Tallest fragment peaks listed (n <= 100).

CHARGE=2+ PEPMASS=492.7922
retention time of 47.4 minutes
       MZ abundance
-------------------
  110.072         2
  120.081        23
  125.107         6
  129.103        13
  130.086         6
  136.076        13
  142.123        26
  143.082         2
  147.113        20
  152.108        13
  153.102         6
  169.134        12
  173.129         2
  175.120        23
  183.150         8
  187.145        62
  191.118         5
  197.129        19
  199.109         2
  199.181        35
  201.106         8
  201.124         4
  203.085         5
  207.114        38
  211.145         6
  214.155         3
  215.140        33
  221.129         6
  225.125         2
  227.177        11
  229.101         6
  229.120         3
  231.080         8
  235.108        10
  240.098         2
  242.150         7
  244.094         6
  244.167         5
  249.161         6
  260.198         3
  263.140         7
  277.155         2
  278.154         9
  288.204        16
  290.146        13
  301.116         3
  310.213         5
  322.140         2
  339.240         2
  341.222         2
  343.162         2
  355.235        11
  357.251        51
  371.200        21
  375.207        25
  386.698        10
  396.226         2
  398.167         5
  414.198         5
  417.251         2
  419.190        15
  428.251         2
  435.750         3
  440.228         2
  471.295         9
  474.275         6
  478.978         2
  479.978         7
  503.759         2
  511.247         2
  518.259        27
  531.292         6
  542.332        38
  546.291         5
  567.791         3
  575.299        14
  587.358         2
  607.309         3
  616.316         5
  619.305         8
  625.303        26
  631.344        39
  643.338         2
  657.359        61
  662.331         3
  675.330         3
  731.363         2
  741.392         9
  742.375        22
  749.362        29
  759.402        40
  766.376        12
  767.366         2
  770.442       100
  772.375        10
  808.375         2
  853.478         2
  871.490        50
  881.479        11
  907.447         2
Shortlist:
  LTLDANPLK - 99%
PTMs: none
Calculated mass: 983.5651 Da
Mass error: +4.8 ppm
Share of listed intensity explained: 39%
Backbone bonds with an ion: 8 of 8
Observed mass: 983.570 Da
Matched peaks: 147.113 [y1], 260.198 [y2], 357.251 [y3], 471.295 [y4], 542.332 [y5], 657.359 [y6], 770.442 [y7], 871.490 [y8], 215.140 [b2], 129.103 [y1-H2O], 130.086 [y1-NH3], 339.240 [y3-H2O], 853.478 [y8-H2O], 197.129 [b2-H2O], 310.213 [b3-H2O], 187.145 [a2], 301.116 [internal DAN], 396.226 [internal ANPL], 398.167 [internal DANP], 414.198 [internal LDAN]

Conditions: The origin of the sample is Homo sapiens. Note that fragmentation was by HCD.